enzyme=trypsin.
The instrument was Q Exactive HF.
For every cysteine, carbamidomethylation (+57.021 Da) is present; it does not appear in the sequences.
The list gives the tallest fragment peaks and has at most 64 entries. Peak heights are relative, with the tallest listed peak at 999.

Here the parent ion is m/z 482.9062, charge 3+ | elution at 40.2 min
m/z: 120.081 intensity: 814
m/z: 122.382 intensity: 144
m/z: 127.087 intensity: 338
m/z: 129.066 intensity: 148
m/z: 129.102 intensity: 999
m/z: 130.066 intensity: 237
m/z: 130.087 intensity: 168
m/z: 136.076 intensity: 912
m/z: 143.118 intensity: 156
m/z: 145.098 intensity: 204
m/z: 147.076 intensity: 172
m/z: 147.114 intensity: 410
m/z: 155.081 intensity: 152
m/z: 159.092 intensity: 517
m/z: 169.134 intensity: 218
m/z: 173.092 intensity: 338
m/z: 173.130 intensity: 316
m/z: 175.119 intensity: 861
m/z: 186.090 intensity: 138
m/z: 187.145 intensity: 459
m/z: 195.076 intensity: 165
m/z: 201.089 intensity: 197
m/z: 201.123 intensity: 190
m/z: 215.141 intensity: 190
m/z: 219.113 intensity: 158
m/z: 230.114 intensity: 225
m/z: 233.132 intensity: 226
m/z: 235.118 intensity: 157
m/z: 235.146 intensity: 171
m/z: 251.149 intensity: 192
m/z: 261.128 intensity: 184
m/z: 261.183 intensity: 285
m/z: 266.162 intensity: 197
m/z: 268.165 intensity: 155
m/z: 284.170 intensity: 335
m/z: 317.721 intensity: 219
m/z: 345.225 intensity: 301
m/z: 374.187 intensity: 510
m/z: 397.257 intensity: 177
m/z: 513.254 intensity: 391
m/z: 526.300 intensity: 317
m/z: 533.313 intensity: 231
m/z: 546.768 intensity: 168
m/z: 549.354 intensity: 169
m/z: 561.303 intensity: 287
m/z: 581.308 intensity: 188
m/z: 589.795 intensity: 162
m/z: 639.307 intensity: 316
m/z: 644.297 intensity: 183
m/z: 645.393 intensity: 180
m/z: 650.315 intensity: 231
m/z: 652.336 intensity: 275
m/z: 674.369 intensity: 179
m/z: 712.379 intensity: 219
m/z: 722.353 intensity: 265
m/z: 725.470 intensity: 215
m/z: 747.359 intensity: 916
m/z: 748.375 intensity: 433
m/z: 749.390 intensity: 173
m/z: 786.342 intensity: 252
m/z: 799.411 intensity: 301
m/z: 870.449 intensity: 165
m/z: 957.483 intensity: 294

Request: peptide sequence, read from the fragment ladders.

Precursor at m/z 482.9062 and 3+, hence neutral mass 1445.697 Da.

The y-ion series, read from the C-terminus, with a start of 19.018 (water plus a proton):
y1 147.114: +128.096 = K
y2 284.170: +137.056 = H
y3 397.257: +113.087 = L/I
y4 526.300: +129.043 = E
y5 712.379: +186.079 = W
y6 799.411: +87.032 = S
y7 870.449: +71.038 = A
y8 957.483: +87.034 = S
Interval from the last y ion to the full peptide (MH+): 489.22 = a gap (residues unknown)

These steps get as far as [gap 489.22]SASWELHK, leaving the gaps open. Mass does not tell L from I, so L stands for either.

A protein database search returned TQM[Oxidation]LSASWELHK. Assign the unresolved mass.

Gap 489.22 -> TQM[Oxidation]L (489.226)
Its calculated mass is 1445.697 Da, and the precursor gives 1445.697.

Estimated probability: 99%
Ion assignments:
m/z 129.102: y1-H2O
m/z 130.087: y1-NH3
m/z 147.114: y1
m/z 159.092: imm. W
m/z 230.114: b2
m/z 266.162: y2-H2O
m/z 284.170: y2
m/z 397.257: y3
m/z 526.300: y4
m/z 712.379: y5
m/z 799.411: y6
m/z 870.449: y7
m/z 957.483: y8